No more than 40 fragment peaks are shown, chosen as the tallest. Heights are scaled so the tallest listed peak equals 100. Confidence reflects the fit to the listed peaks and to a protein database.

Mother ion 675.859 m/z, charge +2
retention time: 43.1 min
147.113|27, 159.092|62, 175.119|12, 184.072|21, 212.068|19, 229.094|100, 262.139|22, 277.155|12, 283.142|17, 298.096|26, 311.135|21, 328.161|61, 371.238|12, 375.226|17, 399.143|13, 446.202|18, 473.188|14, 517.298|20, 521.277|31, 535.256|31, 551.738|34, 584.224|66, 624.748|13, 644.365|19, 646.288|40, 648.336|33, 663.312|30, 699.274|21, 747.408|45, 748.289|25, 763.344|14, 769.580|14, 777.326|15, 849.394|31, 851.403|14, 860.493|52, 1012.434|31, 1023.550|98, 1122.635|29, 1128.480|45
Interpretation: NNVYLVMGAIEK
Match confidence: 99%
Other possibilities: none in contention
PTMs: none; Intensity explained: 42%; Precursor neutral mass: 1349.703 Da
Interpreted peaks:
* 147.113 = y1
* 212.068 = b2-17
* 229.094 = b2
* 277.155 = internal YL
* 311.135 = b3-17
* 328.161 = b3
* 517.298 = y5
* 648.336 = y6
* 747.408 = y7
* 860.493 = y8
* 1023.550 = y9
* 1122.635 = y10
Probable second peptide in the scan: HC(cam)TGQYFDYWQC(cam)IDK, charge 3, m/z 674.28; its peaks: y2 262.139, b2 298.096, y3 375.226, b3 399.143, y4 535.256, b5 584.224, y5 663.312, y6 849.394

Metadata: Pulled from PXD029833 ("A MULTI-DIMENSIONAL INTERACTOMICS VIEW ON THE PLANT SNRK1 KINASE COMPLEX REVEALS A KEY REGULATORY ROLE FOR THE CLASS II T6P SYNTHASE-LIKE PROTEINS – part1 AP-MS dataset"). The sample was obtained from Arabidopsis thaliana. The digesting enzyme was trypsin.